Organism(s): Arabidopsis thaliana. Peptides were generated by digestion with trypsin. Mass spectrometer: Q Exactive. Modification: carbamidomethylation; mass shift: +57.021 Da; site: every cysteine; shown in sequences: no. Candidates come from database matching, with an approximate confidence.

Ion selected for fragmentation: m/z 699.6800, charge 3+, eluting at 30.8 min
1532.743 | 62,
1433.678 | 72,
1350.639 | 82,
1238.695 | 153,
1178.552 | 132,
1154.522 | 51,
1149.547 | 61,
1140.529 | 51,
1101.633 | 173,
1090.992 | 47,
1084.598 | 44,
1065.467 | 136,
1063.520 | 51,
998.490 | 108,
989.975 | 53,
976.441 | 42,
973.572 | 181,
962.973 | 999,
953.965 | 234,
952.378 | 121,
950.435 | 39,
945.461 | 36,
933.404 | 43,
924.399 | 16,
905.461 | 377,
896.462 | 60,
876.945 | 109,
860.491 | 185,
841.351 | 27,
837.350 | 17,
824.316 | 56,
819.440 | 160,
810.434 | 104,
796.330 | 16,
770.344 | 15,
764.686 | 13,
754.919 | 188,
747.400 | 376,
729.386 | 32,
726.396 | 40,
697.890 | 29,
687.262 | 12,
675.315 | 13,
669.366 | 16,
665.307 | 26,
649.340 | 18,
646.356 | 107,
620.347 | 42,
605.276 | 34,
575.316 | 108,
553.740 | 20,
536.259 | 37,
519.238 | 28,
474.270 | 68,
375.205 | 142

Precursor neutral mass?
A neutral mass of 2096.018 Da follows from (m/z − 1.00728) × 3.

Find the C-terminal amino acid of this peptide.
K, that is, lysine.

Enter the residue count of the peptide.
21 residues.

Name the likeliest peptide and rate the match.
TADGDEGGK(+27.99)HQLITATVNGGK, 0.90

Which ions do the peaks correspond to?
375.205 (y4), 474.270 (y5), 575.316 (y6), 646.356 (y7), 697.890 (y13^2+), 726.396 (y14^2+), 729.386 (y8-H2O), 747.400 (y8), 754.919 (y15^2+), 810.434 (y16-H2O^2+), 819.440 (y16^2+), 860.491 (y9), 876.945 (y17^2+), 896.462 (y18-H2O^2+), 905.461 (y18^2+), 953.965 (y19-H2O^2+), 962.973 (y19^2+), 973.572 (y10), 989.975 (y20-NH3^2+), 998.490 (y20^2+), 1084.598 (y11-NH3), 1101.633 (y11), 1238.695 (y12), 1350.639 (b13), 1433.678 (b14-H2O)

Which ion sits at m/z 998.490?
At m/z 998.490: y20^2+, corresponding to the last 20 residues (ADGDEGGKHQLITATVNGGK), charge 2+.

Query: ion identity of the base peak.
m/z 962.973: y19^2+, the last 19 residues (DGDEGGKHQLITATVNGGK), charge 2+.

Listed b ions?
b13.

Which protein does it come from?
Oxygen-evolving enhancer protein 2-1, chloroplastic (PSBP1, Q42029), residues 212 to 232; the same sequence is also encoded elsewhere (other genes: 2).